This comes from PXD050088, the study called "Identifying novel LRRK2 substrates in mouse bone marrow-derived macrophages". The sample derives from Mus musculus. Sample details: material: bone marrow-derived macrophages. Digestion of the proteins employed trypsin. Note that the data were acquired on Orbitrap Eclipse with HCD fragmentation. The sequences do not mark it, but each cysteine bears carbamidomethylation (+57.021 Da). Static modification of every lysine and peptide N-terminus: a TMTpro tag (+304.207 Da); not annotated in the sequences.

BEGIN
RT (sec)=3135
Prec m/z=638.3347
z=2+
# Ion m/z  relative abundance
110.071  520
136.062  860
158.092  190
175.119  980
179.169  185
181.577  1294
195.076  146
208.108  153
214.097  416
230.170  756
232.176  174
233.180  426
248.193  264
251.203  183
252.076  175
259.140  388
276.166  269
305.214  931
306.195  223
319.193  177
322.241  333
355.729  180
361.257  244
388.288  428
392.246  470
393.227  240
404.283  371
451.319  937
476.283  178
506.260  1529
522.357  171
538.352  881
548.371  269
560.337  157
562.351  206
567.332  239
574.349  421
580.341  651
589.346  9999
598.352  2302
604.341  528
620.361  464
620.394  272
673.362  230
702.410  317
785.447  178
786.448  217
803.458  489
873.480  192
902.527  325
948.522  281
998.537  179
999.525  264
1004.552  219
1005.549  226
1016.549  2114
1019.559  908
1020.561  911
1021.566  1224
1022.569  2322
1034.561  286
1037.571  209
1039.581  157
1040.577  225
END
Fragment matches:
m/z 589.346: precursor-H3PO4++
m/z 175.119: y1
m/z 305.214: whole tag
m/z 604.341: y6
m/z 803.458: b6-H3PO4
m/z 392.246: b1
m/z 574.349: b3-H3PO4
m/z 259.140: y2-NH3
m/z 902.527: b7-H3PO4
m/z 702.410: b5-H3PO4
m/z 276.166: y2
m/z 673.362: y7-H3PO4
m/z 786.448: y8-H3PO4
m/z 158.092: y1-NH3
m/z 476.283: y4
Best candidate: SLS(+79.97)GATVTR
Estimated probability: 0.99
Next best: none in contention
PTMs: phosphorylation on S3; Calculated mass: 1274.6556 Da; Explained intensity: 38%; Bonds covered: 5 of 8; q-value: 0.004; Observed mass: 1274.655 Da; Stretches of unproven order: L2-S3, G4-A5, T6-V7